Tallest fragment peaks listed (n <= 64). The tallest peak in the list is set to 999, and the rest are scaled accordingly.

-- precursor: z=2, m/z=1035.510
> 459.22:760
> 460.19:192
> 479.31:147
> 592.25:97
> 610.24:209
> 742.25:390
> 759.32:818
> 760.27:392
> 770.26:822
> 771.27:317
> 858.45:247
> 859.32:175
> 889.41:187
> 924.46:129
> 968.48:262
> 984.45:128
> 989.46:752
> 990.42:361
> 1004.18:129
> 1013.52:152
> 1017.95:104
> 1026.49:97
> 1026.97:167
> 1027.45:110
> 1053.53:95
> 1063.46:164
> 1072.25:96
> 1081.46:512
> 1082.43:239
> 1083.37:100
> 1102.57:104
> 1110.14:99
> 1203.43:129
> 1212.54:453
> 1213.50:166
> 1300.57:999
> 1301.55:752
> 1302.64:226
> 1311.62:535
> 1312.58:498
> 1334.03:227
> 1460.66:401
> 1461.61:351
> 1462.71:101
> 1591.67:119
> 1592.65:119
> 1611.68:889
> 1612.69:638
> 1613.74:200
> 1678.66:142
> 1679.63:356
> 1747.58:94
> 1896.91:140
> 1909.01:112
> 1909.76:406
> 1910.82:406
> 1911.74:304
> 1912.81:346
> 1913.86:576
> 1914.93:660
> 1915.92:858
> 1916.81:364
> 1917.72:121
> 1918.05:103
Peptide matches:
- [+304.2071]-SSMC[+57.0215]PTIMVGQDGQVR 99%
Modified residues: a TMTpro tag on the N-terminus and carbamidomethylation on C4 | Chemical formula: C78[13C]7H145N23[15N]2O28S3 | Explained intensity: 64% | Cleavages seen: 10 of 15 | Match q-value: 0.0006 | Specificity: one end was not made by the enzyme | Order taken from the database: G10-D12, G13-R16
Peak labels: y4 (459.22), y7 (759.32), y8 (858.45), y9 (989.46), y10 (1102.57), y11 (1203.43), y12 (1300.57), y13 (1460.66), y14 (1591.67), y15 (1678.66), b2 (479.31), b3 (610.24), b4 (770.26), b6 (968.48), b7 (1081.46), b8 (1212.54), b9 (1311.62), b12 (1611.68), b3-H2O (592.25), b7-H2O (1063.46), a7 (1053.53), parent-H2O(2+) (1026.49), parent-NH3(2+) (1027.45), y4 M+1 (460.19), y7 M+1 (760.27), b4 M+1 (771.27), y8 M+1 (859.32), y9 M+1 (990.42), b7 M+1 (1082.43), b8 M+1 (1213.50), y12 M+1 (1301.55), b9 M+1 (1312.58), y13 M+1 (1461.61), y14 M+1 (1592.65), b12 M+1 (1612.69)

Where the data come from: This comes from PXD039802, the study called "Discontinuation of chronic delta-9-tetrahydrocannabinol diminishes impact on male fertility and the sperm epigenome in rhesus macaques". Sample species: Macaca mulatta. Conditions of this sample: run type: fraction series; material: seminal fluid; mixed conditions: pre-THC, moderate THC, heavy THC and post-discontinuation samples plus pooled reference. Proteins were subjected to digestion with trypsin. Instrument used: Orbitrap Fusion. Low-resolution MS/MS; allow 0.5 m/z on fragment masses.